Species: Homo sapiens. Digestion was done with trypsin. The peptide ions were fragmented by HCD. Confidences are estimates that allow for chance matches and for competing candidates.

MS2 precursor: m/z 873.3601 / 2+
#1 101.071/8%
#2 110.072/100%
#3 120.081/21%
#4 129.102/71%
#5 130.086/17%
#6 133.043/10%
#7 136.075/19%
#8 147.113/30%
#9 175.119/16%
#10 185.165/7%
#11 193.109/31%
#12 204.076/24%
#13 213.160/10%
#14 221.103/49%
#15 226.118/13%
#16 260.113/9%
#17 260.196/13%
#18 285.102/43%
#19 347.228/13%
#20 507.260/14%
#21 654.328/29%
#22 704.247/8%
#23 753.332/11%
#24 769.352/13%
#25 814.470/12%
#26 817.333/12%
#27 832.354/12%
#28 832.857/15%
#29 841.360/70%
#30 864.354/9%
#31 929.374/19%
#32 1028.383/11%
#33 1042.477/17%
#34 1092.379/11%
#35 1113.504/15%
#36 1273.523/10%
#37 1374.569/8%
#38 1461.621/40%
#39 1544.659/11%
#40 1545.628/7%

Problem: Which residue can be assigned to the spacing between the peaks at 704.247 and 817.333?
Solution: The gap is 113.086, which matches leucine or isoleucine (L/I), residue mass 113.084.

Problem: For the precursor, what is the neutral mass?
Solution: The value is 1744.706 Da, the product of (m/z − 1.00728) and 2.

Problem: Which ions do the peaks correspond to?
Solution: {"147.113": "y_1 +K", "260.196": "y_2 +L", "347.228": "y_3 +S", "507.260": "y_4 +C[+57.0215]", "654.328": "y_5 +F", "769.352": "y_6 +D", "929.374": "y_7 +C[+57.0215]", "1042.477": "y_8 +L", "1113.504": "y_9 +A", "1273.523": "y_10 +C[+57.0215]", "1374.569": "y_11 +T", "1461.621": "y_12 +S", "285.102": "b_2 +HM[+15.9949]", "704.247": "b_6", "817.333": "b_7 +L", "1092.379": "b_9 +C[+57.0215]D", "129.102": "y_1-H2O", "130.086": "y_1-NH3", "1544.659": "y_13-CH4SO", "221.103": "b_2-CH4SO", "753.332": "b_7-CH4SO", "841.360": "precursor-CH4SO(2+)", "864.354": "precursor-H2O(2+)", "110.072": "imm. H", "120.081": "imm. F", "133.043": "imm. C(cam)"}

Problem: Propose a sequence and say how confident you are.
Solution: HM[+15.9949]STC[+57.0215]ALC[+57.0215]DFC[+57.0215]SLK
Confidence: near certain, 99%

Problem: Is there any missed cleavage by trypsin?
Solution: None were missed.

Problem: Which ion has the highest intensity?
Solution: The signal at m/z 110.072 is annotated imm. H: the immonium ion of histidine.

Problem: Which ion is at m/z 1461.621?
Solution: The signal at m/z 1461.621 corresponds to y_12, namely the last 12 residues (STCALCDFCSLK), charge 1+.

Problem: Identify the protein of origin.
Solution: Acrosin-binding protein (ACRBP, Q8NEB7), residues 368 to 381.